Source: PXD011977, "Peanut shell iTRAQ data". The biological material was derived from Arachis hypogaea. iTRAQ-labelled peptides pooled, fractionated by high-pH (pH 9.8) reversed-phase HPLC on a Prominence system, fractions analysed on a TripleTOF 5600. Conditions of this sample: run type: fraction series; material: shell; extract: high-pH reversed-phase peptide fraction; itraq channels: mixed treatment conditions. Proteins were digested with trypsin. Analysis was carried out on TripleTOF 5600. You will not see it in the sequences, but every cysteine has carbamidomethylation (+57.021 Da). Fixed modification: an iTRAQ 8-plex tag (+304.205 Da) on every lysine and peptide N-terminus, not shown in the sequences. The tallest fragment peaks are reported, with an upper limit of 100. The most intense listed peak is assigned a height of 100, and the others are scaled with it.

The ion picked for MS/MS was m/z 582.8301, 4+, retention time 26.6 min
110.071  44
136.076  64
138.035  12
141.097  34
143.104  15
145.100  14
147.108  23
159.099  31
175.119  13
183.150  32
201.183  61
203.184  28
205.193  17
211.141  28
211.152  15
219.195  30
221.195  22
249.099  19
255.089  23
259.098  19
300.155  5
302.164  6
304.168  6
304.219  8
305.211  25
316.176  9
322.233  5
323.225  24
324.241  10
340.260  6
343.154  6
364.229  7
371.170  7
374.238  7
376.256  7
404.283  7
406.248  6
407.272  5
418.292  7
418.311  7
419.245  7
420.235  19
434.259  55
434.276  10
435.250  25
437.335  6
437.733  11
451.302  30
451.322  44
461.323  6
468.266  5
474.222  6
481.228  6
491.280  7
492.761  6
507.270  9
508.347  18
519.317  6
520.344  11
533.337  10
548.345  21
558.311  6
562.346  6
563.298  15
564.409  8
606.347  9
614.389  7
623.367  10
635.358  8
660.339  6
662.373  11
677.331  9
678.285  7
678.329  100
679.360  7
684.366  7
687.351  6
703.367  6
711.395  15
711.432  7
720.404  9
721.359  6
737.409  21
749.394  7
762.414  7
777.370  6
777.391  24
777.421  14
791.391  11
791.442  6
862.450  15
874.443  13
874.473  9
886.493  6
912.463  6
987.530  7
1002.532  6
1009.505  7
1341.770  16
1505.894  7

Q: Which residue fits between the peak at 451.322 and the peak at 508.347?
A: Observed 57.025, residue mass 57.021, matched to glycine (G).

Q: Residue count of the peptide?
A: 15 residues.

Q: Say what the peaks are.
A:
110.07  imm H
305.21  intact tag
340.26  internal LII
434.26  b1
437.73  y5(2+)
451.32  y1
492.76  y6-18(2+)
508.35  y2
558.31  y7(2+)
563.30  b2
606.35  y3-17
623.37  y3
678.33  b3
737.41  y4
749.39  a4
777.39  b4
874.44  b5
874.47  y5
987.53  b6
1002.53  y6
1341.77  y9

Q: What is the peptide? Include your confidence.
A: EEDVPLIIIQHNDGK [99%]

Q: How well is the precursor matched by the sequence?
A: The m/z calculates to 582.8309, so the error is -1.4 ppm.

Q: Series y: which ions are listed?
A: y1, y2, y3, y4, y5, y6, y7 and y9.